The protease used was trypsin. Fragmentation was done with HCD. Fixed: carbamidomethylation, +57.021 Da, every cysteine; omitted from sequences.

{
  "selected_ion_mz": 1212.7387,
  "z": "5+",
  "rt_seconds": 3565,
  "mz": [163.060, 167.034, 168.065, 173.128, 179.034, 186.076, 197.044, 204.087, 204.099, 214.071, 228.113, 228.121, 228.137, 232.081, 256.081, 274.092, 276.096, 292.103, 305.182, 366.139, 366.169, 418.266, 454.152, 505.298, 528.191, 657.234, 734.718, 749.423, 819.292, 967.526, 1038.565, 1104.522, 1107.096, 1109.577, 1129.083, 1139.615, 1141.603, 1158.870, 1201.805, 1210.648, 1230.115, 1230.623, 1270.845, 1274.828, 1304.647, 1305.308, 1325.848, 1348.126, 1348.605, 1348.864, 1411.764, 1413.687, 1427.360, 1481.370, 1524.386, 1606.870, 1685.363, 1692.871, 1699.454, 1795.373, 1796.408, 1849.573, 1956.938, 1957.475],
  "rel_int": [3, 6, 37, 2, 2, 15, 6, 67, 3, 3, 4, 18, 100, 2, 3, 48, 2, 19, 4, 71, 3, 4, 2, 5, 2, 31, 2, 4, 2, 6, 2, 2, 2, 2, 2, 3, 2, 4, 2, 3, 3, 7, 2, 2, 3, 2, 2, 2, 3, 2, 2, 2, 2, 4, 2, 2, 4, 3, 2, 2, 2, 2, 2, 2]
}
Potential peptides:
#1 QLAHQSNSTNIFFSPVSIATAFAMLSLGTK plus an N-glycan near 2878 Da; its composition is open	high
Fragment matches: 168.065 HexNAc-2H2O oxonium, 186.076 HexNAc-H2O oxonium, 204.087 HexNAc oxonium, 274.092 NeuAc-H2O oxonium, 292.103 NeuAc oxonium, 305.182 y3, 366.139 HexHexNAc oxonium, 418.266 y4, 505.298 y5, 528.191 Hex2HexNAc oxonium, 657.234 HexHexNAcNeuAc oxonium, 749.423 y7, 967.526 y9, 1038.565 y10, 1139.615 y11, 1210.648 y12, 1304.647 Y4 3+, 1606.870 y16, 1692.871 Y1 2+